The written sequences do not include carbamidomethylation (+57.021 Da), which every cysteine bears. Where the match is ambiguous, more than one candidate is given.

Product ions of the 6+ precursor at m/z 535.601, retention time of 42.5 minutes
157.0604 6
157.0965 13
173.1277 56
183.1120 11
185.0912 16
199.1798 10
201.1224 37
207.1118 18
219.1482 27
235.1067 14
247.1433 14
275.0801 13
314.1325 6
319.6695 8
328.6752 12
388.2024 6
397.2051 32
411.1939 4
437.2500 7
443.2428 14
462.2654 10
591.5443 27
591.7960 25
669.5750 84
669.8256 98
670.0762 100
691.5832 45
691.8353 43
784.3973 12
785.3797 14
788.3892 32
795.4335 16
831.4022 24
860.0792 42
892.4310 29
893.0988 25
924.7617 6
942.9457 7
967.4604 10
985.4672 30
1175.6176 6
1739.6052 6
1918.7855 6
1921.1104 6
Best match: VTVFSPSEWELSFPRRPGMPDHGHTVSR (about even)
Ion assignments: 173.1277 is a2; 183.1120 is b2-H2O; 201.1224 is b2; 314.1325 is internal PSE; 319.6695 is y6-H2O^2; 328.6752 is y6^2; 388.2024 is y7-H2O^2; 397.2051 is y7^2; 462.2654 is y4; 860.0792 is y22^3; 892.4310 is y23^3

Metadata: The biological source of the sample is Mycolicibacterium smegmatis. Experimental condition: material: cells; genotype: wild type (untagged); time: stationary phase (24 h); medium: Middlebrook 7H9 with 0.2% glycerol and 0.05% Tween 80; extract: anti-FLAG immunoprecipitation eluate. Protease for the digest: trypsin. MS instrument: Orbitrap Fusion Lumos | fragmentation: HCD.